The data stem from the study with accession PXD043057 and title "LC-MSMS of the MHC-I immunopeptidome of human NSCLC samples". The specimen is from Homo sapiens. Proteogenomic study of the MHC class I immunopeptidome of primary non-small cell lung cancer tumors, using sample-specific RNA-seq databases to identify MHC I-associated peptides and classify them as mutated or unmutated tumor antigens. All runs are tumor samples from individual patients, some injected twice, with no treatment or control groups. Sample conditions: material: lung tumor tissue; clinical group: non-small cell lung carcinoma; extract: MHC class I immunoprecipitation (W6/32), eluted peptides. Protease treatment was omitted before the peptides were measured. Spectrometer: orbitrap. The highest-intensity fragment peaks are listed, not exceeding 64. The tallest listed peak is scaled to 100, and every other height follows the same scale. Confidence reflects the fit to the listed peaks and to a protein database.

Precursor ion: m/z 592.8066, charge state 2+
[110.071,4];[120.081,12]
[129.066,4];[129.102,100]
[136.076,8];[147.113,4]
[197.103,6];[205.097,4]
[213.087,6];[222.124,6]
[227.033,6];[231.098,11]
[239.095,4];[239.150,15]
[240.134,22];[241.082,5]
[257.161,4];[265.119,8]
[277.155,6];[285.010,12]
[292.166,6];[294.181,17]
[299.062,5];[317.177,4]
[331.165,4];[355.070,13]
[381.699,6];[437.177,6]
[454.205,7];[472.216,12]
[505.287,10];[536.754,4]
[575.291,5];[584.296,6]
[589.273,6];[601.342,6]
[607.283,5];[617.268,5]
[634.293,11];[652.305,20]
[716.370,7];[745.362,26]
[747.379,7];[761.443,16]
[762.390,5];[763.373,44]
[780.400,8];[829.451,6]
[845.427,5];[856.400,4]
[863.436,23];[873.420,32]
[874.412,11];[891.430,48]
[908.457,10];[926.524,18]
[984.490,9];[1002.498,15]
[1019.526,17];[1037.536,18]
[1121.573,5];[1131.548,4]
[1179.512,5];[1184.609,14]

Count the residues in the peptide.
A total of 9 residues.

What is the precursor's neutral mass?
It is 1183.599 Da, since (m/z − 1.00728) × 2 gives that value.

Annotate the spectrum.
294.181 y2
926.524 y7
472.216 b4
763.373 b6
891.430 b7
1019.526 b8
277.155 y2-NH3
241.082 b2-H2O
454.205 b4-H2O
617.268 b5-H2O
745.362 b6-H2O
873.420 b7-H2O
874.412 b7-NH3
1002.498 b8-NH3
231.098 a2
863.436 a7
584.296 parent-NH3(2+)
1184.609 parent
257.161 int. KQ
292.166 int. YK
505.287 int. GRYK
120.081 F immonium
136.076 Y immonium

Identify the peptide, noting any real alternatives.
EEGRYKQKF
Confidence: 0.99
Not ruled out: n/a

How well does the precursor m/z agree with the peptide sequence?
The computed m/z is 592.8066; the error is therefore +0.1 ppm.

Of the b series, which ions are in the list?
b4, b6, b7 and b8.

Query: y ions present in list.
y2 and y7.

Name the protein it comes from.
Complement C1q subcomponent subunit C (C1QC, P02747), residues 110 to 118.